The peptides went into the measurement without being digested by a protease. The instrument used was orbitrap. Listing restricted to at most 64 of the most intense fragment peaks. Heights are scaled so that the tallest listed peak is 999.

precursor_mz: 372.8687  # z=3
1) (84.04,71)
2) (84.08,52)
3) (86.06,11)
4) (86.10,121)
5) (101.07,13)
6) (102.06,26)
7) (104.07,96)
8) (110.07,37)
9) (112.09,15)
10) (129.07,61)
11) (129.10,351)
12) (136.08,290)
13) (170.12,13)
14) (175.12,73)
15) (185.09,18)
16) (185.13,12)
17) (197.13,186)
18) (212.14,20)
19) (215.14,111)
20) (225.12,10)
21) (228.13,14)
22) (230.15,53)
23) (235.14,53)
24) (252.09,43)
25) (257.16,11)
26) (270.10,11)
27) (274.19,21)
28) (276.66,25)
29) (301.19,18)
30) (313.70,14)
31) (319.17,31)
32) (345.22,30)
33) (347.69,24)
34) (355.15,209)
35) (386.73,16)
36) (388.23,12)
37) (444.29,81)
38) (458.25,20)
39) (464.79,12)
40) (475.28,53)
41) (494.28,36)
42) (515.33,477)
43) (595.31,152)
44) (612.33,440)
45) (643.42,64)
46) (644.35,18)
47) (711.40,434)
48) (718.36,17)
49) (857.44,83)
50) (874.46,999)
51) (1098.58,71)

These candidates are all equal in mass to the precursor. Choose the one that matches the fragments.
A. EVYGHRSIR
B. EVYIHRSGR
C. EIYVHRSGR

The answer is EIYVHRSGR, option C. Matching b and y ions: 2 for A, 5 for B and 7 for C.

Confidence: 99%
Fragment annotation: {"84.04": "E-18 immonium", "86.10": "L/I immonium", "102.06": "a1", "110.07": "H immonium", "112.09": "R-17 immonium", "136.08": "Y immonium", "175.12": "y1", "215.14": "a2", "225.12": "b2-18", "319.17": "y3", "347.69": "y6-17^2", "458.25": "y4-17", "475.28": "y4", "494.28": "y8^2", "595.31": "y5-17", "612.33": "y5", "711.40": "y6", "857.44": "y7-17", "874.46": "y7"}